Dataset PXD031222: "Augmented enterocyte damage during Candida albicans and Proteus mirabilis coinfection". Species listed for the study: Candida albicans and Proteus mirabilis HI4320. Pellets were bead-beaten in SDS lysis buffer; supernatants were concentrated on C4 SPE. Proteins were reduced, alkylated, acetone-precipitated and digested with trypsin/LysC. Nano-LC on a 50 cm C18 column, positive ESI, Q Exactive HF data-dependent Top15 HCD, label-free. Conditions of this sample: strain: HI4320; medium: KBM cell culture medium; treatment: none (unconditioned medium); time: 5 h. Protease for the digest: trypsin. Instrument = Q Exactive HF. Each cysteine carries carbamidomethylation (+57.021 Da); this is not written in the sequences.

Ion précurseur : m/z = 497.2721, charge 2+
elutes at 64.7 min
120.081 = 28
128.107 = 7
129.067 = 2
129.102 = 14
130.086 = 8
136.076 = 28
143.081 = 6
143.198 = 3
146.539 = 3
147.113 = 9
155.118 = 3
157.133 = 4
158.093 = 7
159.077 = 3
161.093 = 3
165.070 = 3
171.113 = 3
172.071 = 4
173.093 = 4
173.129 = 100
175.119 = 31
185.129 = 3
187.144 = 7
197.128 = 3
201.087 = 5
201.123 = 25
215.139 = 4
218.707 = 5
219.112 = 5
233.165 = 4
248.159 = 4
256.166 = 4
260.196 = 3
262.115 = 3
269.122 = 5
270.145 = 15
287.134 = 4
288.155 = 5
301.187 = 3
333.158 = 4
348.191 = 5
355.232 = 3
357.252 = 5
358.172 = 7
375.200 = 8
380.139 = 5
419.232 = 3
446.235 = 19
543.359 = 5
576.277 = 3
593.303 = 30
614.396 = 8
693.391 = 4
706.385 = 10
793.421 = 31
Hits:
* SLSLFAAER: 99%
Modified residues: none
Molecular formula: C44H72N12O14
Precursor error: +0.6 ppm
Bonds covered: 6 of 8
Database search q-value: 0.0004
Protein match: ATP synthase subunit alpha (atpA, B4F0E5)
Residues: 445-453
Measured neutral mass: 992.530 Da
Termini: one end was not made by the enzyme
Assigned peaks: {"173.129": "a2", "793.421": "y7", "175.119": "y1", "593.303": "y5", "120.081": "imm(F)", "201.123": "b2", "446.235": "y4", "270.145": "b3-H2O", "706.385": "y6", "375.200": "y3", "358.172": "y3-NH3", "158.093": "y1-NH3", "143.081": "int AA", "201.087": "int AE", "219.112": "int FA", "348.191": "int SLF", "288.155": "b3", "173.093": "int AE-CO", "287.134": "y2-NH3", "576.277": "y5-NH3"}